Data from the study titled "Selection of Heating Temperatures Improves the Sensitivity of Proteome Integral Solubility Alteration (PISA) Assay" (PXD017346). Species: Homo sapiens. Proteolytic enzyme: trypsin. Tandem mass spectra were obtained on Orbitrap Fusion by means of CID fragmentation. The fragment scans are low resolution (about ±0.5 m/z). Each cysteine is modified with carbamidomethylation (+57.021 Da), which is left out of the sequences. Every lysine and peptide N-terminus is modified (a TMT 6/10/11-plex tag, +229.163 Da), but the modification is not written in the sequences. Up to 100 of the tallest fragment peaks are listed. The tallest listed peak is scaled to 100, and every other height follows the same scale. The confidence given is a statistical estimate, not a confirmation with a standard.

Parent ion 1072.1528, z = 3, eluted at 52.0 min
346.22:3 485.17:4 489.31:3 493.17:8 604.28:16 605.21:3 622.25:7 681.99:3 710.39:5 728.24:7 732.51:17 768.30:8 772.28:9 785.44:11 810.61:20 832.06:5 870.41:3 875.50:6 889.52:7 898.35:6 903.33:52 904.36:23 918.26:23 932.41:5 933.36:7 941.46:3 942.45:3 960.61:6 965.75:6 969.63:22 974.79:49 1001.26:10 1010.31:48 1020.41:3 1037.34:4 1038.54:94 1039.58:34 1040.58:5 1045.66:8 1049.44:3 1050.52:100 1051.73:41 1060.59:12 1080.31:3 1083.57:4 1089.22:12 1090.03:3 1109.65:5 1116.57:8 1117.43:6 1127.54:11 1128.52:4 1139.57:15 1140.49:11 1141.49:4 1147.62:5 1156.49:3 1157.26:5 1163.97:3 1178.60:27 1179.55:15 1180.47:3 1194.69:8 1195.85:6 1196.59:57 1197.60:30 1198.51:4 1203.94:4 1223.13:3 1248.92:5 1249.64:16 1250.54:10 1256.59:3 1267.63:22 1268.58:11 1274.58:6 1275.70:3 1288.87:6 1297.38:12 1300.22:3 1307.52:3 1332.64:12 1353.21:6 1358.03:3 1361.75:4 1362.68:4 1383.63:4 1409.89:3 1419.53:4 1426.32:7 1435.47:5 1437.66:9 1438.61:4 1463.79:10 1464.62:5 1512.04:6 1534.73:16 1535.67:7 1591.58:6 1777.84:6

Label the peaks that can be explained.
[(346.22, "y4+"), (489.31, "b2+"), (493.17, "y5+"), (604.28, "b3+ or y6-H2O+"), (622.25, "y6+"), (732.51, "b11++"), (772.28, "b5+"), (875.50, "a6+"), (889.52, "b15++"), (903.33, "b6+"), (904.36, "b6+ M+1"), (918.26, "b16++"), (941.46, "y9+"), (974.79, "b17++"), (1001.26, "b18-H2O++"), (1010.31, "b18++"), (1038.54, "y10+ or b19++"), (1050.52, "b7+"), (1089.22, "b20++"), (1139.57, "y11+"), (1140.49, "y11+ M+1"), (1147.62, "b8+"), (1156.49, "y24++"), (1178.60, "y12-H2O+"), (1196.59, "y12+"), (1197.60, "y12+ M+1"), (1267.63, "y13+"), (1268.58, "y13+ M+1"), (1297.38, "b24++ or y27-H2O++"), (1332.64, "b10+"), (1361.75, "b25++"), (1362.68, "y14-H2O+"), (1437.66, "y15+"), (1438.61, "y15+ M+1"), (1463.79, "b11+ or b27++"), (1534.73, "b12+"), (1535.67, "b12+ M+1"), (1777.84, "b15+")]

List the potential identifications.
QMDPAMFPGQMAGGEGLAGTPMGMEFGGGR
Estimated confidence: 0.99

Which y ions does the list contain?
y4, y5, y6, y9, y11, y12, y13, y15 and y24.

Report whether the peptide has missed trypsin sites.
Missed sites: 0.

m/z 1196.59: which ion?
That's y12+ at m/z 1196.59, in other words the last 12 residues (GTPMGMEFGGGR), charge 1+.